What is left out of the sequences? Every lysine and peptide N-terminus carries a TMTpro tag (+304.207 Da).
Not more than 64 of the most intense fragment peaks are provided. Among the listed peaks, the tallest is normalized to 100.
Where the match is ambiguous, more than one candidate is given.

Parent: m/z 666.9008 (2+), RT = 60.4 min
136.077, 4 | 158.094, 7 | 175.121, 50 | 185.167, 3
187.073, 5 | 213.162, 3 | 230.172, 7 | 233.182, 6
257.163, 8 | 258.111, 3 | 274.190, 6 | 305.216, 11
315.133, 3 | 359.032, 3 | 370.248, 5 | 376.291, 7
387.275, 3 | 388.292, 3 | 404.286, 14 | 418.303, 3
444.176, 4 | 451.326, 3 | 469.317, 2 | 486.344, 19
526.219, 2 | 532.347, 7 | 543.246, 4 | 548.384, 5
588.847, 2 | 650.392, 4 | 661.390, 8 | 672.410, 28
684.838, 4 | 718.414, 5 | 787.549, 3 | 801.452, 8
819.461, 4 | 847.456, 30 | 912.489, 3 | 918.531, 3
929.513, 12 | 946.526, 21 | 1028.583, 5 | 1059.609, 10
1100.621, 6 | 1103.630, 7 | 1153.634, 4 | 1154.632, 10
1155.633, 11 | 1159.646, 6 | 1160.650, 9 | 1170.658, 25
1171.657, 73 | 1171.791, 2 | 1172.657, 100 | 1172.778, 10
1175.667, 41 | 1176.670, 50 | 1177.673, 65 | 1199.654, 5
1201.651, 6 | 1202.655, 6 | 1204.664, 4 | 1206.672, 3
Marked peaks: 175.121 = y1 +R | 274.190 = y2 +V | 387.275 = y3 +L | 486.344 = y4 +V | 672.410 = y6 +GE | 801.452 = y7 +E | 929.513 = y8 +Q | 404.286 = b1 +V | 532.347 = b2 +Q | 661.390 = b3 +E | 718.414 = b4 +G | 847.456 = b5 +E | 946.526 = b6 +V | 1059.609 = b7 +L | 158.094 = y1-NH3 | 257.163 = y2-NH3 | 370.248 = y3-NH3 | 469.317 = y4-NH3 | 912.489 = y8-NH3 | 376.291 = a1 | 819.461 = a5 | 918.531 = a6 | 315.133 = int. QEG | 444.176 = int. QEGE | 305.216 = whole tag
Putative IDs:
  VQEGEVLVR - almost certain, 99%
PTMs: only the fixed ones | Elemental formula: C52[13C]7H102N14[15N]2O18 | Calculated monoisotopic mass: 1331.7734 Da | Precursor mass error: +10.3 ppm | Backbone bonds with an ion: 8 of 8 | From protein: Isoform 2 of Hyccin 2 (Hycc2, Q8C729-2) | Position in protein: 360-368 | Taxon: Mus musculus | Neutral mass: 1331.787 Da | Residues the ladder does not order: none

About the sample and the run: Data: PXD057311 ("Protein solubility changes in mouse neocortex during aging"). The sample was obtained from Mus musculus. Recorded for this sample: run type: fraction series; material: neocortex; fraction: basic pH fraction 42. Enzymatic digestion was performed using trypsin. Tandem mass spectra were obtained on Orbitrap Exploris 480 by means of HCD fragmentation.